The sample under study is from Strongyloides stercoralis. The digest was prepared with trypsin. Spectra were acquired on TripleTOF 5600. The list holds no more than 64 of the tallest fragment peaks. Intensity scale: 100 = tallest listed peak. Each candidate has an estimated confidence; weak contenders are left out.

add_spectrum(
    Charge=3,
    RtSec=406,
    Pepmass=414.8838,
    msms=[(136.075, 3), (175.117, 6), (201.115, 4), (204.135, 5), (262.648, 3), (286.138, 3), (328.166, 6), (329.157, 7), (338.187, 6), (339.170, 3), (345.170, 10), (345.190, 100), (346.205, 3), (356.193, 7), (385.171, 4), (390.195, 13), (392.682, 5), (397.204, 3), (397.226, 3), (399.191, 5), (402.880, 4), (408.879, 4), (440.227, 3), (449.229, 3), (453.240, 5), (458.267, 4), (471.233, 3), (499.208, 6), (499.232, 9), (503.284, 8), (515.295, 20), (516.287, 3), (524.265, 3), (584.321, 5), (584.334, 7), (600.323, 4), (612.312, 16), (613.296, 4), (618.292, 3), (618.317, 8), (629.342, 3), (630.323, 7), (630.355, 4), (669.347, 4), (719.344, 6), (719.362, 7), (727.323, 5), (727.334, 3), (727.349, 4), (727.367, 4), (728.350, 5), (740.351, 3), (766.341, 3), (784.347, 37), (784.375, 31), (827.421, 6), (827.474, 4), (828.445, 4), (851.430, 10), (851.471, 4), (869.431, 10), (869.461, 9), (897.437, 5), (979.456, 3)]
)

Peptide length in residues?
The peptide is 12 residues long.

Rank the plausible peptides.
QVQPATDLGEGK - 99%

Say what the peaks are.
204.135	y2
390.195	y4
503.284	y5
618.317	y6
719.362	y7
356.193	b3
453.240	b4
740.351	b7
869.431	y9-H2O
338.187	b3-H2O
339.170	b3-NH3
408.879	precursor-H2O(3+)

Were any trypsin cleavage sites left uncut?
Missed cleavages: none.

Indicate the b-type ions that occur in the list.
b3, b4 and b7.

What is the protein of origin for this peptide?
arginine kinase (A0A0K0DZN6), residues 111 to 122 (other genes whose proteins hold it: 1).